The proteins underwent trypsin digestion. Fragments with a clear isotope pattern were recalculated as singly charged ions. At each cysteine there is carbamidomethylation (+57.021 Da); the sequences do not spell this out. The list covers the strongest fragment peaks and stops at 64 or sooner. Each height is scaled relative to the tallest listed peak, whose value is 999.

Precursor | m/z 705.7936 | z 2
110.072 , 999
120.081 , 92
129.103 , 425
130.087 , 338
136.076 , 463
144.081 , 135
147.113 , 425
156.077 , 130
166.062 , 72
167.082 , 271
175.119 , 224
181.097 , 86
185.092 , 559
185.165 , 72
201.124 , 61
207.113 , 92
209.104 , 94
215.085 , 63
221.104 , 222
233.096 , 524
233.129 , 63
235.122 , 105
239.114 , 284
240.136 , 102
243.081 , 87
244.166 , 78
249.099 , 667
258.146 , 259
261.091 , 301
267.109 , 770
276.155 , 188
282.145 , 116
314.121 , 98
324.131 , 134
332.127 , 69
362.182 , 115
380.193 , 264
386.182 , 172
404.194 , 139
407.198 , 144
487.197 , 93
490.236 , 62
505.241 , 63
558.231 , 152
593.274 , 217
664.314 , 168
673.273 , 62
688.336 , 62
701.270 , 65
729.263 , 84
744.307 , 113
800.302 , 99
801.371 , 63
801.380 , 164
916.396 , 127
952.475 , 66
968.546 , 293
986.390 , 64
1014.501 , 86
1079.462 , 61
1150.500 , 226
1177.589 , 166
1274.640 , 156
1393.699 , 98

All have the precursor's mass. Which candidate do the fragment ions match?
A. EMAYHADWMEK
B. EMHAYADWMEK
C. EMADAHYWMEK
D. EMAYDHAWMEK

Result: D, EMAYDHAWMEK.

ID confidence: 0.99
Peak labels:
immonium H	110.072
y1-H2O	129.103
y1-NH3	130.087
immonium Y	136.076
y1	147.113
int HA	209.104
a2	233.096
b2-H2O	243.081
y2-H2O	258.146
b2	261.091
y2	276.155
int DHA	324.131
b3	332.127
y3	407.198
int AYDH	487.197
y4	593.274
y5	664.314
b6-H2O	729.263
b7-H2O	800.302
y6	801.371
y7	916.396
b8-H2O	986.390
y8	1079.462
y9	1150.500